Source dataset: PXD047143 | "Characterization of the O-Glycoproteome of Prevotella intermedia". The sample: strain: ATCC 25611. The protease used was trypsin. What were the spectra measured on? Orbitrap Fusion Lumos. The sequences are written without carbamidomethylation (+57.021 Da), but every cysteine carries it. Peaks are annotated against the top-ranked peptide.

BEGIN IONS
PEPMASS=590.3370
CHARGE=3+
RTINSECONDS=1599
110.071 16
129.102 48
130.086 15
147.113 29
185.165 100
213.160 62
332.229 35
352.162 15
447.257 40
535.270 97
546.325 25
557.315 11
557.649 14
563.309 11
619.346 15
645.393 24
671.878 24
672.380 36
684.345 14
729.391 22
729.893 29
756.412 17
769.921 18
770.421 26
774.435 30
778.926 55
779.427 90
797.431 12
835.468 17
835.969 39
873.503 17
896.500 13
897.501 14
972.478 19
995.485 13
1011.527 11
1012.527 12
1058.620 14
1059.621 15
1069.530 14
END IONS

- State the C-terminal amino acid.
  Lysine, K.

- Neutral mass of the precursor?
  1767.989 Da. Working: subtract the proton mass 1.00728 from the m/z, then multiply by 3.

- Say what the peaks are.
  147.113 [y1+], 332.229 [y3+], 447.257 [y4+], 546.325 [y5+], 645.393 [y6+], 774.435 [y7+], 873.503 [y8+], 1058.620 [y10+], 671.878 [y12++], 729.391 [y13++], 778.926 [y14++], 835.468 [y15++], 557.315 [y15+++], 213.160 [b2+], 896.500 [b8+], 129.102 [y1-H2O+], 130.086 [y1-NH3+], 769.921 [y14-H2O++], 185.165 [a2+], 352.162 [int. VDH], 110.071 [imm. H], 557.649 [y15+++ iso1], 672.380 [y12++ iso1], 729.893 [y13++ iso1], 770.421 [y14-H2O++ iso1], 779.427 [y14++ iso1], 897.501 [b8+ iso1], 1059.621 [y10+ iso1]

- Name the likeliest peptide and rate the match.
  VLVDHFGKVEVVN[+0.9840]GKK
Est. probability: 99%